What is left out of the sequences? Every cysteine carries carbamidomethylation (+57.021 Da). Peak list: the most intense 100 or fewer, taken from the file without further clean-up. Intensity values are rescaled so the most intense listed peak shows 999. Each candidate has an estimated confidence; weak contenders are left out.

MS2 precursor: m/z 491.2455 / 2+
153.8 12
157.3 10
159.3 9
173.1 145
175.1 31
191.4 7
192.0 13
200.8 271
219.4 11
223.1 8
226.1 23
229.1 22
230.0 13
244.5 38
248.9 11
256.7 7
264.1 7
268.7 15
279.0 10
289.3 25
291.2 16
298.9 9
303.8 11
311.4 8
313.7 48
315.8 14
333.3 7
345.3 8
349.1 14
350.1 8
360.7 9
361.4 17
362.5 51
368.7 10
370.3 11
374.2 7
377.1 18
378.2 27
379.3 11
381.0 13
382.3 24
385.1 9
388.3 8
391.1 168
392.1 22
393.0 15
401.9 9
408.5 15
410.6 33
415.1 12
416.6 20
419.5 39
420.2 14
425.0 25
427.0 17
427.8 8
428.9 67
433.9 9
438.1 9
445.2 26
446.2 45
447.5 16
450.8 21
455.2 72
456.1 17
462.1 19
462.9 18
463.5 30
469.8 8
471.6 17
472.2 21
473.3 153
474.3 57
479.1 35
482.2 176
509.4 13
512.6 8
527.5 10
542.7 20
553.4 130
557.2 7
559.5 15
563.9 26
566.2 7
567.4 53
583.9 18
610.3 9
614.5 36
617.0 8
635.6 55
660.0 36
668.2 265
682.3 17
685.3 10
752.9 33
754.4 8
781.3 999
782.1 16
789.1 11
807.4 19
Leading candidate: SILDACFR, 99%
PTMs: only the fixed ones
Precursor mass error: +1.5 ppm
Bond coverage: 4 of 7
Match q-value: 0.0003
Protein's organism: Akkermansia muciniphila
Observed mass: 980.476 Da
Order not fixed by the main ion series: S1-I2, A5-F7
Annotated peaks: y1 175.1; y4 553.4; y5 668.2; y6 781.3; y6++ 391.1; b2 200.8; a2 173.1; a5 472.2

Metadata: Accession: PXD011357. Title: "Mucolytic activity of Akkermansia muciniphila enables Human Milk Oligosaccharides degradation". Sample organism: Akkermansia muciniphila ATCC BAA-835. The peptides result from digestion with trypsin. Fragmentation by CID; spectra measured on LTQ Orbitrap. Low-resolution MS/MS; allow 0.5 m/z on fragment masses.